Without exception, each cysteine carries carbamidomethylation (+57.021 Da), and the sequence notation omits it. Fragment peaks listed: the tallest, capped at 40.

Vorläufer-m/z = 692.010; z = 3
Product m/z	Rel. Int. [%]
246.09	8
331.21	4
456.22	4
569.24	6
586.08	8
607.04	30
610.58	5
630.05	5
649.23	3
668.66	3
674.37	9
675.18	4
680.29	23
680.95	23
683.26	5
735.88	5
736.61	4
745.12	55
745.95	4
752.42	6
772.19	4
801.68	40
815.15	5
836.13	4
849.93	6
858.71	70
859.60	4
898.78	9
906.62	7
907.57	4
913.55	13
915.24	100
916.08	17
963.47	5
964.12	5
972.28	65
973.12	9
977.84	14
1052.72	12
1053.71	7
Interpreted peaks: 630.05 [y10 2+], 680.29 [y11 2+ +T], 745.12 [y12 2+ +E], 801.68 [y13 2+ +I], 858.71 [y14 2+ +N], 972.28 [y16 2+ +NL], 586.08 [b5], 735.88 [y12-H2O 2+], 456.22 [b4-NH3], 569.24 [b5-NH3], 331.21 [a3], 246.09 [y2 or b2], 915.24 [y15 2+ or b15 2+]
Best candidate: MNLNIETTTQDKFYEVK (0.99)
Calculated mass: 2073.0089 Da
Cleavages seen: 6 of 16
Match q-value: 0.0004
From protein: Anti-sigma-B factor antagonist (rsbV, P66837)
Residues: 1-17
Species: Staphylococcus aureus
Observed mass: 2073.008 Da

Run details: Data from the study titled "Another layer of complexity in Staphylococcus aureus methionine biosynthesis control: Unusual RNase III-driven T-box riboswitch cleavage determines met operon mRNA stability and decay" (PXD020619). The sample originates from Staphylococcus aureus subsp. aureus str. Newman. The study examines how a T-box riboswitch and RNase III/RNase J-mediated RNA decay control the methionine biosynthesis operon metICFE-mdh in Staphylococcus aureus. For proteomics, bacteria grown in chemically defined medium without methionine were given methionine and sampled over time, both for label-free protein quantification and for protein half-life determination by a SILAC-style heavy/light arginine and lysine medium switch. Protease for the digest: trypsin. Fragmentation: CID. Fragment tolerance: 0.5 m/z.